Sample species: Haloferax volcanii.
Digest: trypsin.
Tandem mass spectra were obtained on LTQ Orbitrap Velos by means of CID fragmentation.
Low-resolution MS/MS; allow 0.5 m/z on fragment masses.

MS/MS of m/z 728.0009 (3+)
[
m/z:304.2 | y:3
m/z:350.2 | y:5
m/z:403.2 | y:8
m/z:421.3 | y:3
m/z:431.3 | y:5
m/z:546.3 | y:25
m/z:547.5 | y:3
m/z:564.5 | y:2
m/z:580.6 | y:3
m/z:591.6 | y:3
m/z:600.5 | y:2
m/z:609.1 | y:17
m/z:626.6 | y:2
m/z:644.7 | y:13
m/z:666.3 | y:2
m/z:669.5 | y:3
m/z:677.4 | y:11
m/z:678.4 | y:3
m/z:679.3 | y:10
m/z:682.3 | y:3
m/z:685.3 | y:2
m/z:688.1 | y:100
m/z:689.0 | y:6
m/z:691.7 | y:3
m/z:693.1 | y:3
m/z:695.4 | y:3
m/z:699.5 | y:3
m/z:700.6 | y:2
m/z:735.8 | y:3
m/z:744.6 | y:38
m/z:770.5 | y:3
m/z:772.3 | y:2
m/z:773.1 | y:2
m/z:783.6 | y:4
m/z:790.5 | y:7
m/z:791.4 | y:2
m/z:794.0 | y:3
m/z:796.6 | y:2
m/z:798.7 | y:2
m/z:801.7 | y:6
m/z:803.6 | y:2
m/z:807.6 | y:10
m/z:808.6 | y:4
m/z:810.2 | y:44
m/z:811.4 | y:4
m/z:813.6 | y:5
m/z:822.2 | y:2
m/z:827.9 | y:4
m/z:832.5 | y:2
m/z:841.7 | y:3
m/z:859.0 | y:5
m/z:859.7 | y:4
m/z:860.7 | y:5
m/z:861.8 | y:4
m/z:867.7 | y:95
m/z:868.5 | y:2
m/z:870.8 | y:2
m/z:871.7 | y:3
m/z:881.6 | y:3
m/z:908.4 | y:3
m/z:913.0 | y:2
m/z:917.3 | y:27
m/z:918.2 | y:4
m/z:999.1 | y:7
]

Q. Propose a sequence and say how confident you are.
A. EGYVDMISAGNGFATHDIER (0.99)

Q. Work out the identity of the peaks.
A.
- 304.2: y2
- 770.5: y6
- 609.1: y11²⁺
- 644.7: y12²⁺
- 688.1: y13²⁺
- 744.6: y14²⁺
- 810.2: y15²⁺
- 867.7: y16²⁺
- 917.3: y17²⁺
- 350.2: b3
- 695.4: b6
- 546.3: b5-H2O
- 677.4: b6-H2O
- 547.5: b5-H2O+i
- 678.4: b6-H2O+i

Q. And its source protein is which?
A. Ornithine cyclodeaminase (FQA18_09495, A0A558GAT5), residues 229 to 248 (shared; other genes: 2).

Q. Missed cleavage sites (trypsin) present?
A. Zero.

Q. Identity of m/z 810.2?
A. m/z 810.2 is identified as y15²⁺, representing the last 15 residues (MISAGNGFATHDIER), charge 2+.